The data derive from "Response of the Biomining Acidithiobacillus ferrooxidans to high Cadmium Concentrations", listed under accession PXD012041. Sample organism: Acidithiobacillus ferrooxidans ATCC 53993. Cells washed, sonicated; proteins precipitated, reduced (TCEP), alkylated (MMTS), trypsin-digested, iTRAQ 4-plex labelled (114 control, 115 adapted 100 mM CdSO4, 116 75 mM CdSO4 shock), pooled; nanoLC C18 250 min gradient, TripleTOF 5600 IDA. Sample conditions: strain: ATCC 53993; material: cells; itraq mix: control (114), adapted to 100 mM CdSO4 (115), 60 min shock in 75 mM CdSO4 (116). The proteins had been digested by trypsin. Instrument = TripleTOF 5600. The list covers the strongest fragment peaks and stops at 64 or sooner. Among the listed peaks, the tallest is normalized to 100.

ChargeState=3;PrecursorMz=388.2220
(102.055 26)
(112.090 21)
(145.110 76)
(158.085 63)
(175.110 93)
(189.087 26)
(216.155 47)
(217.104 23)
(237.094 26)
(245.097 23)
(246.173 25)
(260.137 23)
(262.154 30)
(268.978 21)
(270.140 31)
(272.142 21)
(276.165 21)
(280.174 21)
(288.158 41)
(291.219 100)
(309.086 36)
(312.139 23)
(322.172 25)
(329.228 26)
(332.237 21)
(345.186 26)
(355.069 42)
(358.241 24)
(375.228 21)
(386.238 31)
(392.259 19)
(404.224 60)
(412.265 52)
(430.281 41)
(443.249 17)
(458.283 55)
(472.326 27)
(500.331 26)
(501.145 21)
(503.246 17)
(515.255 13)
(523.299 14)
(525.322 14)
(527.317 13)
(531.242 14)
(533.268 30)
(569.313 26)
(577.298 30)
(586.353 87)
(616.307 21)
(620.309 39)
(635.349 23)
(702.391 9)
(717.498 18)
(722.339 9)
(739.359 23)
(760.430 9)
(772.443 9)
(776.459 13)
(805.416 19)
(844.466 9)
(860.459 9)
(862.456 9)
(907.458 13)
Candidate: (itraq4)-ALTLSESAAR - 0.90
Chemical formula: C46[13C]3H87N14[15N]O17
Mass error: -2.9 ppm
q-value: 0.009
Precursor neutral mass: 1161.644 Da
Annotated peaks:
| m/z | ion |
|---|---|
| 102.055 | immonium E |
| 145.110 | intact tag |
| 329.228 | b2 |
| 404.224 | y4 |
| 412.265 | b3-H2O |
| 430.281 | b3 |
| 515.255 | y5-H2O |
| 533.268 | y5 |
| 620.309 | y6 |